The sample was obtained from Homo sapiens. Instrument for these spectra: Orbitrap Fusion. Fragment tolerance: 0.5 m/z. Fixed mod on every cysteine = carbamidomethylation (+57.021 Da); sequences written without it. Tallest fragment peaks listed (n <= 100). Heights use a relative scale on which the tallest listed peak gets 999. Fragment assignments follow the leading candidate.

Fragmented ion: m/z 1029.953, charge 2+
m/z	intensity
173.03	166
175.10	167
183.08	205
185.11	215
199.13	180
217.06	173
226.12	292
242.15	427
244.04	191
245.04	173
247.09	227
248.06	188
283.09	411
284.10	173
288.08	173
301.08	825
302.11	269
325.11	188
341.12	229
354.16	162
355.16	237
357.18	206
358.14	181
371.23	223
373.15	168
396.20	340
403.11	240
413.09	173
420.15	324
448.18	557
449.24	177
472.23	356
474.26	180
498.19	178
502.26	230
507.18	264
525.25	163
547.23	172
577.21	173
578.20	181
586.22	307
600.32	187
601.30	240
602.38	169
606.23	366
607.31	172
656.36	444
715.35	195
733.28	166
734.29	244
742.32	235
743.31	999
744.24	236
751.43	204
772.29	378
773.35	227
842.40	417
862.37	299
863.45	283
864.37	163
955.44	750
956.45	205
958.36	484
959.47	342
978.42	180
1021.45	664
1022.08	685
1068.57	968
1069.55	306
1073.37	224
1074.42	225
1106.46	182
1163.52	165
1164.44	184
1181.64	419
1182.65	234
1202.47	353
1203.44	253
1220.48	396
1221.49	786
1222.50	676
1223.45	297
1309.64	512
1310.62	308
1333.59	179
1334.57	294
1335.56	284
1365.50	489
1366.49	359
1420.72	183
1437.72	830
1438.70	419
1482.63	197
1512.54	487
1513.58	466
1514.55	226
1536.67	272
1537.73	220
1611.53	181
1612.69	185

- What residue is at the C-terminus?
  Lysine, written K.

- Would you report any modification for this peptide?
  Reportable modification: yes; a heavy SILAC label on K17.

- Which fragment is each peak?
  173.03 [b2]; 242.15 [y2]; 283.09 [b3-H2O]; 301.08 [b3]; 341.12 [y3]; 420.15 [a4]; 448.18 [b4]; 449.24 [b4 M+1]; 472.23 [y4]; 547.23 [b5]; 586.22 [y5]; 715.35 [y6]; 772.29 [y7]; 773.35 [y7 M+1]; 958.36 [y8]; 959.47 [y8 M+1]; 1073.37 [y9]; 1202.47 [y10]; 1203.44 [y10 M+1]; 1365.50 [y11]; 1366.49 [y11 M+1]; 1512.54 [y12]; 1513.58 [y12 M+1]; 1611.53 [y13]; 1612.69 [y13 M+1]

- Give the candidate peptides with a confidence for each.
  GDQFVFYEDWGENMVSK[Label:13C(6)15N(2)] - 0.99

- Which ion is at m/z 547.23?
  m/z 547.23 is due to b5, that is, the first 5 residues (GDQFV), charge 1+.